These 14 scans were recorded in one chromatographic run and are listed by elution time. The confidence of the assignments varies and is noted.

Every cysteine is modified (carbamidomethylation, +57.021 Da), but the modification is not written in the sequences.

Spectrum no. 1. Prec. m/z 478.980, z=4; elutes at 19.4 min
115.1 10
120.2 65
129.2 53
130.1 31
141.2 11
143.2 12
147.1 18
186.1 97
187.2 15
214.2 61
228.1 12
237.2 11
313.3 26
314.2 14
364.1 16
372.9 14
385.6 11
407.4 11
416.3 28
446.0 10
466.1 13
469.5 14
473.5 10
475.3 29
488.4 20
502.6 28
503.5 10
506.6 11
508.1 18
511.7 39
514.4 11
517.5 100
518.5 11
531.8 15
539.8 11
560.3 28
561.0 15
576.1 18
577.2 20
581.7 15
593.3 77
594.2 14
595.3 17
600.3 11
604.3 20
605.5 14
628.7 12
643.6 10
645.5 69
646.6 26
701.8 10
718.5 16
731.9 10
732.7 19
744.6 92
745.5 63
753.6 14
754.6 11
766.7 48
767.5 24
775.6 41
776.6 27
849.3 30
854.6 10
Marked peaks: none
Candidate: no reliable match

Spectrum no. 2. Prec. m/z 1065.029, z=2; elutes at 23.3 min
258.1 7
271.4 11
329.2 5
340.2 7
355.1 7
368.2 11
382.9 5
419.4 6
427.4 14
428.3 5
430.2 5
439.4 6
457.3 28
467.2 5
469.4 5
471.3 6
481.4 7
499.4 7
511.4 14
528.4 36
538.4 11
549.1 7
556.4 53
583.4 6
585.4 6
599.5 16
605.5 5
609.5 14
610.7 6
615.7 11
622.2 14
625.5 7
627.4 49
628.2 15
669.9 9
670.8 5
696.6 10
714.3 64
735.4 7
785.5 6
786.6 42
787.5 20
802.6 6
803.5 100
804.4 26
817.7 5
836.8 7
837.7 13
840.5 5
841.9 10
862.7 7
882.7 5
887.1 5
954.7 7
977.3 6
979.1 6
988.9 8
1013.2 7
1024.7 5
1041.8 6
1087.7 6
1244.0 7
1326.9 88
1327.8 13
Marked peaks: none
Candidate: unassigned

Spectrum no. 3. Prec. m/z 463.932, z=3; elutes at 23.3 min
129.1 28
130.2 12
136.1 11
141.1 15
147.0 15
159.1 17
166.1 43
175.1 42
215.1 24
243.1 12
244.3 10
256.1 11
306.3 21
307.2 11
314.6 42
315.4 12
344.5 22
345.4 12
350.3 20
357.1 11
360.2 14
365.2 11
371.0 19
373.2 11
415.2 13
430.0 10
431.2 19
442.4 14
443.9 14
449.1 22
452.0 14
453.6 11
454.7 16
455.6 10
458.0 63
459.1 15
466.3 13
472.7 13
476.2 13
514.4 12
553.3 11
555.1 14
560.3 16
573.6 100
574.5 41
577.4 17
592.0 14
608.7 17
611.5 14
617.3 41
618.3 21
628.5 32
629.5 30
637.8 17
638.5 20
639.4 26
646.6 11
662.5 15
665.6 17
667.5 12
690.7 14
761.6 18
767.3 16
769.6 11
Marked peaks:
ion	m/z
y1	175.1
y2++	166.1
y5	628.5
y6++	350.3
y11++	617.3
b5	577.4
b7	761.6
b8++	430.0
y3-H2O	442.4
Candidate: RTFATLAPAERR as its M+1 isotope 0.85
Mods: none
Theoretical neutral mass: 1387.7684 Da
Cleavages seen: 7 of 11
Residues whose order the peaks leave open: T2-T5, A9-E10

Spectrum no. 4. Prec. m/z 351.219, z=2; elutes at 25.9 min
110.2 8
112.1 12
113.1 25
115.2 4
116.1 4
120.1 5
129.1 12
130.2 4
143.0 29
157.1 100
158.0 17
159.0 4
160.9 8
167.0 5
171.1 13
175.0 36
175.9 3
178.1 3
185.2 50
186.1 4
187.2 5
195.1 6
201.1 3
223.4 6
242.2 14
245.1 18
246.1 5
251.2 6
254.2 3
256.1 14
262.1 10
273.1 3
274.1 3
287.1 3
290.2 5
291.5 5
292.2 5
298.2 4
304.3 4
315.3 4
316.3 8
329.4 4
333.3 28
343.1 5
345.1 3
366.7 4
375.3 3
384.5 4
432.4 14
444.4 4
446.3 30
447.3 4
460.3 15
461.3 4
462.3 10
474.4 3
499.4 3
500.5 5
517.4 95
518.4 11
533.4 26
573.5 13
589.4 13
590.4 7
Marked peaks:
ion	m/z
y1	175.0
y2	262.1
y3	333.3
y4	446.3
y5	517.4
b2	185.2
b3	256.1
y2-NH3	245.1
a2 or y1-H2O	157.1
y4 isotope	447.3
y5 isotope	518.4
Candidate: ALALASR 0.90
Mods: none
Theoretical neutral mass: 700.4232 Da
Cleavages seen: 5 of 6
Protein: Efflux RND transporter periplasmic adaptor subunit (KEC54_15855, A0AAX3WBK0)
Protein positions: 463-469
Residues whose order the peaks leave open: A1-L2

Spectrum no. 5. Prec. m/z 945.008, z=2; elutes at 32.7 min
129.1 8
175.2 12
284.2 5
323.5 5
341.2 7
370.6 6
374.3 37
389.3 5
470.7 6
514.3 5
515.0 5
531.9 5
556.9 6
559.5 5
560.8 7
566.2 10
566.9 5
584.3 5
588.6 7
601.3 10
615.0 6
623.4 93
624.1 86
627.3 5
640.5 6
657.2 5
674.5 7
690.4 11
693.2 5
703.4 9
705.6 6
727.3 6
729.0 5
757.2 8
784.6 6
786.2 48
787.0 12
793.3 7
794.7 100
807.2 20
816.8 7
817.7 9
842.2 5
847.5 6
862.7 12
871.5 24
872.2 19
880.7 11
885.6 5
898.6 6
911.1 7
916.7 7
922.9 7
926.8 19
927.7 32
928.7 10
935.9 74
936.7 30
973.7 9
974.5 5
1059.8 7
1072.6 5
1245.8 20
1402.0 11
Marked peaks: none
Candidate: no confident match

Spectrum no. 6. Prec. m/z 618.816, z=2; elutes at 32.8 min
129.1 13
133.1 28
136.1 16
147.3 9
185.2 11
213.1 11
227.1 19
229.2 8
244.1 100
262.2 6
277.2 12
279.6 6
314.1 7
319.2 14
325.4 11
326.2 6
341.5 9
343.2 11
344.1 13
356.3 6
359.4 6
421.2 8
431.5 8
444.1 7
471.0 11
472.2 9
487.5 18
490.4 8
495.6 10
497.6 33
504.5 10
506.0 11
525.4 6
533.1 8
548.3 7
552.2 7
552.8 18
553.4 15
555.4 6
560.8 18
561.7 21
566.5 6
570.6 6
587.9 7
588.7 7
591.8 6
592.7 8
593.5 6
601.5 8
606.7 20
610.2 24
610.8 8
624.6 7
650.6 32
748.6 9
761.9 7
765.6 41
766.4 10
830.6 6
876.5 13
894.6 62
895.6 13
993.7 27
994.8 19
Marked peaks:
ion	m/z
y1	147.3
y4	487.5
y5	650.6
y6	765.6
y7	894.6
y8	993.7
y8++	497.6
y9++	561.7
b2	244.1
b3	343.2
y1-H2O	129.1
y7-H2O	876.5
b2-NH3	227.1
prec-H2O++	610.2
Imm-Y	136.1
y6 isotope	766.4
y7 isotope	895.6
y8 isotope	994.8
Candidate: DQVEDYALRK 0.95
Mods: none
Theoretical neutral mass: 1235.6146 Da
Cleavages seen: 7 of 9
Residues whose order the peaks leave open: A7-R9

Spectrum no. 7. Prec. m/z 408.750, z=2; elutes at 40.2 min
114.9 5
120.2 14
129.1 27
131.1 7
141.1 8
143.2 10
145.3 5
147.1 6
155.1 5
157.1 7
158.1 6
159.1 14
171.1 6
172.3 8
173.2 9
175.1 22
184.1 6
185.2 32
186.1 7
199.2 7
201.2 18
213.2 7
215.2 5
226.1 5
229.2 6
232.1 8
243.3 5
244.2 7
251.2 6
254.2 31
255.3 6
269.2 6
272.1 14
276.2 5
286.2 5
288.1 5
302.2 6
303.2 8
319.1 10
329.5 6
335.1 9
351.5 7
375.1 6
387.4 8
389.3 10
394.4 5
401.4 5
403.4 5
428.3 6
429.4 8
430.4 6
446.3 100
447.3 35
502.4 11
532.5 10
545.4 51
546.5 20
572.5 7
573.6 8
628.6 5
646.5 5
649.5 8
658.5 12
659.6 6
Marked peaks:
ion	m/z
y1	175.1
y2	276.2
y3	389.3
y4	446.3
y5	545.4
y6	658.5
b2	159.1
b3	272.1
b2-H2O	141.1
b3-H2O	254.2
a2	131.1
a3	244.2
y4 isotope	447.3
y5 isotope	546.5
y6 isotope	659.6
Candidate: ASLVGLTR 0.95
Mods: none
Theoretical neutral mass: 815.4865 Da
Cleavages seen: 6 of 7
Protein: Dual-specificity RNA methyltransferase RlmN (rlmN, A9W383)
Protein positions: 36-43
Residues whose order the peaks leave open: A1-S2

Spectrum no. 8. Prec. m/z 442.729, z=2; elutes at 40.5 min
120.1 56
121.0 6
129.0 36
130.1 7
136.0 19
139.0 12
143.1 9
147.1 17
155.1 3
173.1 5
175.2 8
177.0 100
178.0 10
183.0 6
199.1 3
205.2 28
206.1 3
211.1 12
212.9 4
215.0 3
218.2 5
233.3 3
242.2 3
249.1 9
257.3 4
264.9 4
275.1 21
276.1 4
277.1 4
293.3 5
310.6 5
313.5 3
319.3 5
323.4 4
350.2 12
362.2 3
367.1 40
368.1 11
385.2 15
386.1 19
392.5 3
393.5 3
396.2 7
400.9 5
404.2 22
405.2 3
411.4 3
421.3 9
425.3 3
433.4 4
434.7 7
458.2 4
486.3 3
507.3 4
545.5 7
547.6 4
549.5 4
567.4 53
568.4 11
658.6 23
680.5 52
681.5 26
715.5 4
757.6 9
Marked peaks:
ion	m/z
y1	147.1
y2	218.2
y3	275.1
y4	404.2
y5	567.4
y6	680.5
b2	205.2
y1-H2O	129.0
a2	177.0
Imm-F	120.1
Imm-Y	136.0
y4 isotope	405.2
y5 isotope	568.4
y6 isotope	681.5
Candidate: GFLYEGAK 0.95
Mods: none
Theoretical neutral mass: 883.4440 Da
Cleavages seen: 6 of 7
Protein: Glycine--tRNA ligase beta subunit (glyS, B7KUK7)
Protein positions: 37-44
Residues whose order the peaks leave open: G1-F2

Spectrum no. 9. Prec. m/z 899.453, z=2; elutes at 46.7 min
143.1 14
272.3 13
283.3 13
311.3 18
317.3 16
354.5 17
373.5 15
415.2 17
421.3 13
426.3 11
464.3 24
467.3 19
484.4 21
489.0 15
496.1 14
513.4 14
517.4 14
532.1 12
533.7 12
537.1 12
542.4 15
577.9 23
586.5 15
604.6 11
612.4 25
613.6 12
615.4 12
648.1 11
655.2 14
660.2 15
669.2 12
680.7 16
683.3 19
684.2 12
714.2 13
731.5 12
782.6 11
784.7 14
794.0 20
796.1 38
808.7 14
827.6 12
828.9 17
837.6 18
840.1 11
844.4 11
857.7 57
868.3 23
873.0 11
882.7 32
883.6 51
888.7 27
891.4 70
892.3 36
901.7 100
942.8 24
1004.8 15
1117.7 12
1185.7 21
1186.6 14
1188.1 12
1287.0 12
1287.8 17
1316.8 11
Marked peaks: none
Candidate: not identified

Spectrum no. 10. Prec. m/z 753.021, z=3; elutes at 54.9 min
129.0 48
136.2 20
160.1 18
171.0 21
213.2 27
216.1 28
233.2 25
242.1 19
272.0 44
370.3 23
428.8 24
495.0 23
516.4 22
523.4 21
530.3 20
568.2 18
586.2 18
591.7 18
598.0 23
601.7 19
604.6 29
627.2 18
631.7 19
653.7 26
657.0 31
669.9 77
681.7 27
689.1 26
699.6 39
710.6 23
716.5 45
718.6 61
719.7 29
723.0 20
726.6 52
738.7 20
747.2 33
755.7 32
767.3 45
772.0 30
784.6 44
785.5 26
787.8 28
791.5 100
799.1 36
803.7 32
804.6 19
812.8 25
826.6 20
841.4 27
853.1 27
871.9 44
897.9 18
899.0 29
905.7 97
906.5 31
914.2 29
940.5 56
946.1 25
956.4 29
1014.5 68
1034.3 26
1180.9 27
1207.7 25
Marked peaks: none
Candidate: unidentified

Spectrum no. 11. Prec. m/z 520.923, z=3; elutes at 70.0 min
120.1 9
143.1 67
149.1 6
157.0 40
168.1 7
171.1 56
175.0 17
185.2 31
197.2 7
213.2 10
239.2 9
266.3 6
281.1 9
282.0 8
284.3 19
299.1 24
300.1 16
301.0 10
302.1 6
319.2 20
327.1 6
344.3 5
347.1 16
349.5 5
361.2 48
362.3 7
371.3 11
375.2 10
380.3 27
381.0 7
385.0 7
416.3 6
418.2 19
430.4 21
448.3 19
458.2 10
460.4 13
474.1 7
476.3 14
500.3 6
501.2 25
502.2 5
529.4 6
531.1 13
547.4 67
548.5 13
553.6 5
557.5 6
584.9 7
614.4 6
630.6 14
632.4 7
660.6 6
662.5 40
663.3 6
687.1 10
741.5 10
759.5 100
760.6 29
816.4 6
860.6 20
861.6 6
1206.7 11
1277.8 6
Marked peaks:
ion	m/z
y1	175.0
y6	630.6
y10++	474.1
y1-H2O	157.0
y3-H2O	327.1
y12-H2O++	557.5
b4 or y13+++	430.4
y5 or b5	501.2
y11++ or b11++	531.1
Candidate: GTDRANGAGMEGVAVR 0.50

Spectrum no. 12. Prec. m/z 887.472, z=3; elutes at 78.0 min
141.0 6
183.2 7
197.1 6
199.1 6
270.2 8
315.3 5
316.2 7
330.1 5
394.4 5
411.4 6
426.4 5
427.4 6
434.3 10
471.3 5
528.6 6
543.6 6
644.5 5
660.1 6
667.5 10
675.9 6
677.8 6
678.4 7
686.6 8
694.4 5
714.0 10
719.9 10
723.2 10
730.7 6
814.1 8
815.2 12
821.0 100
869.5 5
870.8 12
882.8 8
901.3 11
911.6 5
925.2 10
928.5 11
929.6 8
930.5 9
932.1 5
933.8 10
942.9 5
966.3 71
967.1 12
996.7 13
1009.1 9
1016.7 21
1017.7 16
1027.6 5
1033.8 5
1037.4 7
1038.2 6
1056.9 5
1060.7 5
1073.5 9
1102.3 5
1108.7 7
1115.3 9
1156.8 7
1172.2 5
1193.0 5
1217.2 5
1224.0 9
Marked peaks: none
Candidate: none found

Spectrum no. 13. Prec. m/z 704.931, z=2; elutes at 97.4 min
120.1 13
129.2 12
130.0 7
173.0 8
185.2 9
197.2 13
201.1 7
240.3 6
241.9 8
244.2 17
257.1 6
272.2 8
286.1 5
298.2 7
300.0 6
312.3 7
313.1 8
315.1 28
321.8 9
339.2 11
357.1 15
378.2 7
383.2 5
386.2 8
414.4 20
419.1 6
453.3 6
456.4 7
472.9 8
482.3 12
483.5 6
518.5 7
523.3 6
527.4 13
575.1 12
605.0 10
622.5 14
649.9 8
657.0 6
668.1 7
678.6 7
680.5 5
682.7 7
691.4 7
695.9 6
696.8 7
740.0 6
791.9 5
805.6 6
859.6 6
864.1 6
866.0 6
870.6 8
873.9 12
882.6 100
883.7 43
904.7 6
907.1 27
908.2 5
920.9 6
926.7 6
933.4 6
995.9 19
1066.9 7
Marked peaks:
ion	m/z
y8	882.6
y9	995.9
y10	1066.9
b2	129.2
b3	244.2
b5	414.4
b6	527.4
y8 isotope	883.7
Candidate: GADVALPVLILTAR 0.40

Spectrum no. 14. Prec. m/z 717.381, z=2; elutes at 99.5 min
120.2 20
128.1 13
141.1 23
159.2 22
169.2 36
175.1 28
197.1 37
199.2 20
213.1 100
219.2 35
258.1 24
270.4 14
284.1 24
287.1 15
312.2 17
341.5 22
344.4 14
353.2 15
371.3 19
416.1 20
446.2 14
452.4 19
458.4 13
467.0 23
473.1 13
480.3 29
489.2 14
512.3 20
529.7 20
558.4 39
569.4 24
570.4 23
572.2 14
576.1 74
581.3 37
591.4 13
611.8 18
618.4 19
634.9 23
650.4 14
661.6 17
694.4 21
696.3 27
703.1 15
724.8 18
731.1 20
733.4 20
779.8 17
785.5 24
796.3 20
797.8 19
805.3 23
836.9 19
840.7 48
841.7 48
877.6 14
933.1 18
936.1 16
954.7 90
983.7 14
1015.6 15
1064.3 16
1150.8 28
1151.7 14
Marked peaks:
ion	m/z
y1	175.1
y4	581.3
y5	694.4
y6	841.7
y7	954.7
y9	1150.8
y9++	576.1
b2	169.2
b3	284.1
b5	480.3
a4	353.2
a5	452.4
Imm-F	120.2
Imm-W	159.2
y9 isotope	1151.7
Candidate: APDPVLFLGYWR 0.90
Mods: none
Theoretical neutral mass: 1432.7503 Da
Cleavages seen: 7 of 11
Residues whose order the peaks leave open: A1-P2, P4-V5, G9-W11

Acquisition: The sample under study is from Methylorubrum extorquens PA1. Conditions of this sample: strain: PA1; material: bacterial cells. The proteins had been digested by trypsin. Run on Orbitrap Fusion, fragmented with HCD. Low-resolution MS/MS; allow 0.5 m/z on fragment masses.